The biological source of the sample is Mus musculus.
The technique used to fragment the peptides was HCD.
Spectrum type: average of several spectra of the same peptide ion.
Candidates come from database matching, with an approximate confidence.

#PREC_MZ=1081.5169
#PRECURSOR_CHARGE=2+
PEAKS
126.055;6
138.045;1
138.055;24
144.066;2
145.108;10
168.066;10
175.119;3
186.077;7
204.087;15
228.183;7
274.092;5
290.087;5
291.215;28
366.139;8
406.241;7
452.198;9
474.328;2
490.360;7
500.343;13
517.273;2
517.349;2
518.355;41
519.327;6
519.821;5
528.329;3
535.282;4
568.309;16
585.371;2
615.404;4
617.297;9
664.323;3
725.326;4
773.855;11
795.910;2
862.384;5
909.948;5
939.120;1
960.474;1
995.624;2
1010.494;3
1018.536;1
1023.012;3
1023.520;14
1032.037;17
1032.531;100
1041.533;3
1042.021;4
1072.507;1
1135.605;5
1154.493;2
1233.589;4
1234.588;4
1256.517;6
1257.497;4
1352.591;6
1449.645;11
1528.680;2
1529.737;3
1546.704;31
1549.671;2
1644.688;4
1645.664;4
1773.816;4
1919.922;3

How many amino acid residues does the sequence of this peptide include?
It contains 14 residues.

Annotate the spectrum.
291.215 (y1+) | 406.241 (y2+) | 535.282 (y3+) | 664.323 (y4+) | 1644.688 (y12+) | 518.355 (b2+) | 615.404 (b3+) | 517.273 (y3-H2O+) | 862.384 (y6-H3PO4+) | 1154.493 (y8-H3PO4+) | 1449.645 (y11-H3PO4+) | 725.326 (y11-H3PO4++) | 1546.704 (y12-H3PO4+) | 773.855 (y12-H3PO4++) | 909.948 (y13-H3PO4++) | 500.343 (b2-H2O+) | 1773.816 (b13-H3PO4+) | 490.360 (a2+) | 1032.531 (precursor-H3PO4++) | 1072.507 (precursor-H2O++) | 145.108 (intact tag) | 1645.664 (y12+ 13C)

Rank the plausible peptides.
[+144.1021]-TK[+144.1021]PPPTYES[+79.9663]EEEDK[+144.1021]
Confidence: confident, 98%
Competing matches: none found

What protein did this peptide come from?
Bromodomain-containing protein 4 (Brd4, Q9ESU6), residues 594 to 607.

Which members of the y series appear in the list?
y1, y2, y3, y4 and y12.